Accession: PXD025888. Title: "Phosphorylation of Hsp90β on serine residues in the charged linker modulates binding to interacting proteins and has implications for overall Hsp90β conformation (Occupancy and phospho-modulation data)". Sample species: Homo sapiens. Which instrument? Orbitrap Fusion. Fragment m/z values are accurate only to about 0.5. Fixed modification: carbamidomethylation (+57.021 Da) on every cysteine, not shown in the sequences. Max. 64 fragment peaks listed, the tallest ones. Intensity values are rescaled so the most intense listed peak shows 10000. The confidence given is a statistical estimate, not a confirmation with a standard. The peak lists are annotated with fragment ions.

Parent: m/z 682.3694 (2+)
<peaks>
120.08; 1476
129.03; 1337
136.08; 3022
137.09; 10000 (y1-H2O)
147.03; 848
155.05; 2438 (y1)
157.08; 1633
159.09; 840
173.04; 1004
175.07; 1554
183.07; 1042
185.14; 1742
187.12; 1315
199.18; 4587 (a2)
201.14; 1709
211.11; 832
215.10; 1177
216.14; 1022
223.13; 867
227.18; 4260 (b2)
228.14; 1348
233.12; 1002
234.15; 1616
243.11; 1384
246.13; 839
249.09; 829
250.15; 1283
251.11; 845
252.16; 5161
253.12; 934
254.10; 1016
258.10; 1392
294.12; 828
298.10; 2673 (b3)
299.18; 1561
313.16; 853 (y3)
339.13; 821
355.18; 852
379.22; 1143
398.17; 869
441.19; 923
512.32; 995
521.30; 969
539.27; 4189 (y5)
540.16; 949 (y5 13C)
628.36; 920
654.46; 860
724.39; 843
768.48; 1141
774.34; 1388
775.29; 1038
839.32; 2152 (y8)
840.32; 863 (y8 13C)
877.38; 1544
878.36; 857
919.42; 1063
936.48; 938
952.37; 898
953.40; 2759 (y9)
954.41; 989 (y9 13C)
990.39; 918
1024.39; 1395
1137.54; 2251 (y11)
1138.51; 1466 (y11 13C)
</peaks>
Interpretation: LIAINANDPEASK(+8.01)
Conf.: almost certain, 99%
Could also be: none close
Mods: a heavy SILAC label on K13 | Chemical formula: C52[13C]6H98N14[15N]2O21 | Theoretical neutral mass: 1362.7234 Da | Intensity explained: 40% | Source protein: Inorganic pyrophosphatase 2, mitochondrial (PPA2, Q9H2U2) | Residues: 204-216 | Species: Homo sapiens | Residues whose order the peaks leave open: A6-D8, P9-E10, A11-S12